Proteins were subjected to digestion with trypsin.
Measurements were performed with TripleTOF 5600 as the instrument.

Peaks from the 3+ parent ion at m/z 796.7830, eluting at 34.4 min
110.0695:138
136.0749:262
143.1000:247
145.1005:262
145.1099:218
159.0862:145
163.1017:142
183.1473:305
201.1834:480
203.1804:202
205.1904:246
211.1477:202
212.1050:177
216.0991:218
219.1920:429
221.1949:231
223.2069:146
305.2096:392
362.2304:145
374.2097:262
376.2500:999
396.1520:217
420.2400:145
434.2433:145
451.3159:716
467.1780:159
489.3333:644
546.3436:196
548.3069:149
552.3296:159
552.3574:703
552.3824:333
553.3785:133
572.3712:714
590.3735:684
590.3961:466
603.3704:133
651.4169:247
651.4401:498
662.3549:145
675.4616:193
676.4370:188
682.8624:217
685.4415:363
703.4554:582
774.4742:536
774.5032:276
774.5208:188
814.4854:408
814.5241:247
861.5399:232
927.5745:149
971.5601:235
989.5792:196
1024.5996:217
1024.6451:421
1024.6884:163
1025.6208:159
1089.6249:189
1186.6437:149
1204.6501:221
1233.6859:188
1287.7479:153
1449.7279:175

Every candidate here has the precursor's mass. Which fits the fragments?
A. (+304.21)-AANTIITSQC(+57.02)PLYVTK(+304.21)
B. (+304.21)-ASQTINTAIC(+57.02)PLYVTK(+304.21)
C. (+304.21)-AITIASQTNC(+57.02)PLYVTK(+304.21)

C. Ion matches (b and y): 8 for A, 7 for B and 13 for C.

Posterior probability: 99%
Peak labels:
451.3159,y1+
552.3574,y2+
651.4401,y3+
814.4854,y4+
927.5745,y5+
1024.6451,y6+
376.2500,b1+
489.3333,b2+
590.3735,b3+
703.4554,b4+
774.5032,b5+
861.5399,b6+
989.5792,b7+
572.3712,b3-H2O+
685.4415,b4-H2O+
971.5601,b7-H2O+
1186.6437,b9-H2O+
136.0749,imm. Y
305.2096,intact tag